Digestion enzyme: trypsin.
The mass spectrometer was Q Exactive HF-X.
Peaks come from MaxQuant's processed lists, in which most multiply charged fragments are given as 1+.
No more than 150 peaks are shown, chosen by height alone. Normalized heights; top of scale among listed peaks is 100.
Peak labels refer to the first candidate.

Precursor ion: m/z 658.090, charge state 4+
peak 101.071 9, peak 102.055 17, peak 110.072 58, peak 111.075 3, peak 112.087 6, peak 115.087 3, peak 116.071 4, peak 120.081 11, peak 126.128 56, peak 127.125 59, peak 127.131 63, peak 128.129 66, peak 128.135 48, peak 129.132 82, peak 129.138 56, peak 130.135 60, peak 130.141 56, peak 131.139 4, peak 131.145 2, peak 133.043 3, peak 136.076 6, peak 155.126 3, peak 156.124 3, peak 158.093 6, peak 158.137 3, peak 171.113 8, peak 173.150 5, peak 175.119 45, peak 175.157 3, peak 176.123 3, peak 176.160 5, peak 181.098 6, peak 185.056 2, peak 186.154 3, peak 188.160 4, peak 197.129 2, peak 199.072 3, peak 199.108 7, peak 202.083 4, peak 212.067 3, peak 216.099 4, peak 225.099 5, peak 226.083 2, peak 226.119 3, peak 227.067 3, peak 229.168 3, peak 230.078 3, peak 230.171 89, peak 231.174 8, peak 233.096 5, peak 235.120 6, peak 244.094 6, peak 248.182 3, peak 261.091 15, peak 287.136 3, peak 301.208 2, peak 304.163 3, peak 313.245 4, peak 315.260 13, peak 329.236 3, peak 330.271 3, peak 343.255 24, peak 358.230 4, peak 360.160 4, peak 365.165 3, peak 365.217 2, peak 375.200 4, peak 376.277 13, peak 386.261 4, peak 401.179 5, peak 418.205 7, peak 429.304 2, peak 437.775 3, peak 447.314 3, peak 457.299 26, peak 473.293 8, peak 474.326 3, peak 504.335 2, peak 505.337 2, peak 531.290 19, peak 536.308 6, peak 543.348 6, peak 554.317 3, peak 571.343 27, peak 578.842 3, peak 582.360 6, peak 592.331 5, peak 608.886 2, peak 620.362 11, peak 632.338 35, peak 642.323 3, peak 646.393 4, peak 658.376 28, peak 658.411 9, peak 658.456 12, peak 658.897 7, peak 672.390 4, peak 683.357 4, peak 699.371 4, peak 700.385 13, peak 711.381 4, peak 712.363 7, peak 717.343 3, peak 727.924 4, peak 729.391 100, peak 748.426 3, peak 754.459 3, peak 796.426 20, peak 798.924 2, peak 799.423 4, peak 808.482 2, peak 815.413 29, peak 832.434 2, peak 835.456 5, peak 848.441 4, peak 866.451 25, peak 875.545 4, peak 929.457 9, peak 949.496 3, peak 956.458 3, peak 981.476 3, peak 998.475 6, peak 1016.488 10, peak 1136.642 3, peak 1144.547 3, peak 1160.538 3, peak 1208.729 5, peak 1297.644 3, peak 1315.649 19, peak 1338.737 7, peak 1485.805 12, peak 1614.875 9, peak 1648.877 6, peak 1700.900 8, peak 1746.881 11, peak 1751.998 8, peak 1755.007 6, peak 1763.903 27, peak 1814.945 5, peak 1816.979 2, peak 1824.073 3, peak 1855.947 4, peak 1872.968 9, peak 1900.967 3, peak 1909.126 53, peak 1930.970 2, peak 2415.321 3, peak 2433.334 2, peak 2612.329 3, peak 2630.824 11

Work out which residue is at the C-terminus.
Arginine, i.e. R.

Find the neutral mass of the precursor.
2628.331 Da; that is (m/z − 1.00728) times 4.

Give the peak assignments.
y(6)	729.39
cleaved tag	230.17
tag reporter	129.13
tag reporter	128.13
tag reporter	127.13
tag reporter	130.14
tag reporter	127.13
immonium H	110.07
tag reporter	126.13
tag reporter	129.14
tag reporter	130.14
tag reporter	128.14
y(1)	175.12
y(5)	632.34
b(5)	815.41
b(11)	1763.90
b(3)	571.34
b(2)	457.30
y(7)	866.45
b(1)	343.26
y(4)	531.29
immonium E	102.06
a(1)	315.26
b(4)	700.39
y(10)	1485.81
int(FK(+229.16)D)	620.36
immonium F	120.08
b(11)-NH3	1746.88
b(7)	1016.49
b(6)	929.46
a(12)	1872.97
immonium Q	101.07
int(PT-CO)	171.11
y(12)	1700.90
int(K(+229.16)D)	473.29
cleaved tag isotope	231.17
y(3)	418.21
y(9)	1338.74
int(PT)	199.11
y(6)-NH3	712.36
a(3)	543.35
int(PT-H2O)	181.10
y(1)-NH3	158.09
immonium R-NH3	112.09
int(HP)	235.12
b(10)	1648.88
b(7)-H2O	998.48
int(NE)	244.09
y(13)	1814.95
y(3)-NH3	401.18
a(4)	672.39
y(11)-NH3^2 isotope	799.42
y(7)-H2O	848.44
b(4)-NH3	683.36
y(6)-H2O	711.38
tag reporter	131.14
int(SQ)	216.10
int(NS)	202.08
b(12)	1900.97
int(QFK(+229.16)D)	748.43
y(2)	304.16
int(DN)	230.08
y(8)	981.48
y(1) isotope	176.12
b(8)	1144.55
y(2)-NH3	287.14
immonium H isotope	111.08
b(3)-NH3	554.32
int(FK(+229.16))	505.34
y(11)-NH3^2	798.92
tag reporter	131.15
a(2)	429.30
int(NE-H2O)	226.08

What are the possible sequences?
(+229.16)-INNEDNSQFK(+229.16)DHPTLNER (high, 99%)

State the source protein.
Serine/threonine-protein kinase tousled-like 1 (TLK1, Q9UKI8), residues 438 to 455.

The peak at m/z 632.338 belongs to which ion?
For m/z 632.338, the assignment is y(5): the last 5 residues (TLNER), charge 1+.

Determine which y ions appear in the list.
y1, y2, y3, y4, y5, y6, y7, y8, y9, y10, y12 and y13.

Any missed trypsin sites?
Yes, 1: after K10.